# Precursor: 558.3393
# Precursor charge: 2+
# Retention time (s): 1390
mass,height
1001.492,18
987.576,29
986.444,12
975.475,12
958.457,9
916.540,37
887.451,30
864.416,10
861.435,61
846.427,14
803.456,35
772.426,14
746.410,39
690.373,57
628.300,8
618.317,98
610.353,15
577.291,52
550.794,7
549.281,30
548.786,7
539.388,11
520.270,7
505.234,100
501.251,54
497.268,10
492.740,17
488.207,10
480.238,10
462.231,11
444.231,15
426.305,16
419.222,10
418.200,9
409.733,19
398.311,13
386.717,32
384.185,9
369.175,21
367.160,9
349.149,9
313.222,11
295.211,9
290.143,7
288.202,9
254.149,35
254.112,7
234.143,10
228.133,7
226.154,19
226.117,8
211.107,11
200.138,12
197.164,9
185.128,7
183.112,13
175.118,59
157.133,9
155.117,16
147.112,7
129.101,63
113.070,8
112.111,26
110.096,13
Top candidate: KALILGTGGASK
Estimated probability: 99%
Formula: C49H90N14O15
Calculated monoisotopic mass: 1114.6710 Da
Matched intensity: 29%
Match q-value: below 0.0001
Source protein: Shikimate dehydrogenase substrate binding, N-terminal domain protein (Fjoh_2589, A5FGQ5)
Position in protein: 125-136
Measured neutral mass: 1114.664 Da
Interpreted peaks: 129.101 -> y1-H2O, 147.112 -> y1, 183.112 -> b2-NH3, 200.138 -> b2, 234.143 -> y2, 295.211 -> b3-H2O, 313.222 -> b3, 398.311 -> a4, 419.222 -> y5, 426.305 -> b4, 520.270 -> y6, 539.388 -> b5, 577.291 -> y7, 690.373 -> y8, 803.456 -> y9, 916.540 -> y10, 987.576 -> y11

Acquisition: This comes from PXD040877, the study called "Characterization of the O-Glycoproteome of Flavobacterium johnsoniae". The material is from Flavobacterium johnsoniae UW101. Recorded for this sample: strain: UW101; material: soluble fraction; extract: SDS-PAGE gel bands, trypsin digest. Proteolysis was carried out with trypsin. Spectra from Orbitrap Fusion Lumos.